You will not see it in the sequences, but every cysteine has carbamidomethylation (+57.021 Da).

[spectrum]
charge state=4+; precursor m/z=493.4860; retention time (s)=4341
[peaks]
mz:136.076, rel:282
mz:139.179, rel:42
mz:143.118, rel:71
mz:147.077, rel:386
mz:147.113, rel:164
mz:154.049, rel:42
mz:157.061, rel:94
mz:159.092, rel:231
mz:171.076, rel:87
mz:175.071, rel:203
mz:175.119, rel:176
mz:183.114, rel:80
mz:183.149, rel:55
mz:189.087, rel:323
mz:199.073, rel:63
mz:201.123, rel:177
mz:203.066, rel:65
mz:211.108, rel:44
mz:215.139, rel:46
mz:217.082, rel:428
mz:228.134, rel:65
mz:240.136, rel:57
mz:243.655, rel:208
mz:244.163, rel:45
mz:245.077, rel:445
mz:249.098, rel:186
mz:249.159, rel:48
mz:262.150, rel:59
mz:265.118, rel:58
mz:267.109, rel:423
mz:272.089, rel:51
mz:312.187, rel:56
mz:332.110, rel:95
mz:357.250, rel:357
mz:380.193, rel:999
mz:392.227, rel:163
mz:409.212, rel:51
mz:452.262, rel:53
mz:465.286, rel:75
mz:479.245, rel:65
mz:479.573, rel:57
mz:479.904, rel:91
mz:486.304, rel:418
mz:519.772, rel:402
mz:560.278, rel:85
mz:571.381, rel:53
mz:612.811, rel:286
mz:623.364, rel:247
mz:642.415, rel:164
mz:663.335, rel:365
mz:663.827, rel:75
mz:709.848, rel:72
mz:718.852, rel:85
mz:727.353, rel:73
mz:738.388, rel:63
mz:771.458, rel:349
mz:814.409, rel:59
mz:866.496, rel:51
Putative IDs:
1. SSDEVQTWGDKDHPITR: 0.99
Mods: none; Chemical formula: C83H127N25O31; Share of listed intensity explained: 36%; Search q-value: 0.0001; From protein: 2-oxoisovalerate dehydrogenase subunit alpha, mitochondrial (bckd-1A, O45924); Measured neutral mass: 1969.915 Da; Stretches of unproven order: D3-V5, G9-D10, P14-T16
Fragment assignments: 175.119 y1+, 486.304 y4+, 243.655 y4++, 623.364 y5+, 312.187 y5++, 738.388 y6+, 866.496 y7+, 519.772 y9++, 612.811 y10++, 663.335 y11++, 727.353 y12++, 175.071 b2+, 718.852 y12-NH3++, 157.061 b2-H2O+, 272.089 b3-H2O+, 147.077 a2+, 332.110 int SDE, 159.092 Imm-W
Likely also present: SEEATIPIK (2+), giving 147.113 y1+, 217.082 b2+, 357.250 y3+, 571.381 y5+, 642.415 y6+, 771.458 y7+

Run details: Organism: Caenorhabditis elegans. Sample conditions: material: whole animals, neuronal proteins labelled by TurboID; genotype: pkc-1(nj3) loss of function; pan-neuronal TurboID; time: young adult; extract: streptavidin-enriched proteins, total peptides. Enzyme used for proteolysis: trypsin. The instrument was Q Exactive HF, and the fragmentation method was HCD.